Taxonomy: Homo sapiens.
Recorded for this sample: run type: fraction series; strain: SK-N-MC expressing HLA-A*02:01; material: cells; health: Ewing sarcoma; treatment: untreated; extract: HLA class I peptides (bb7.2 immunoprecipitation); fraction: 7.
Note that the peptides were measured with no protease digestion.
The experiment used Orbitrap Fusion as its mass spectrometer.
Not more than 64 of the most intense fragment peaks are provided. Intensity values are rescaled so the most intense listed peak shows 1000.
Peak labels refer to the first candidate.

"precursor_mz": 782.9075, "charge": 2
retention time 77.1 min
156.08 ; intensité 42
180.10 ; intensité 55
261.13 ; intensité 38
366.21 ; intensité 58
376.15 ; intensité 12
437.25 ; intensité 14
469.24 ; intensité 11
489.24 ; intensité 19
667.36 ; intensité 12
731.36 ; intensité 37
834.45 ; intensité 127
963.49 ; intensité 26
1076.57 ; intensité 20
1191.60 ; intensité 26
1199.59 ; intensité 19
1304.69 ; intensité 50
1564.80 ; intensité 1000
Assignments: {"y1": 156.08, "y3": 366.21, "y4": 437.25, "y9": 834.45, "y10": 963.49, "y11": 1076.57, "y12": 1191.60, "y13": 1304.69, "b2": 261.13, "b4": 489.24, "b6": 731.36, "b12": 1199.59, "b6-64": 667.36, "p": 1564.80, "internal-M(+15.99)LD": 376.15, "internal-PASAAA": 469.24}
Leading candidate: LM(+15.99)LDLEPASAAAPLH
Confidence: secure
Could also be: none close
PTMs: oxidation on M2
Formula: C69H113N17O22S
Precursor error: +2.4 ppm
Explained intensity: 97%
Bonds covered: 8 of 14
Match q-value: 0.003
Protein: Tensin-1 (TNS1, Q9HBL0)
Residues: 840-854
Organism: Homo sapiens
Precursor neutral mass: 1563.800 Da
Stretches of unproven order: L1-M2, P7-A11, P13-L14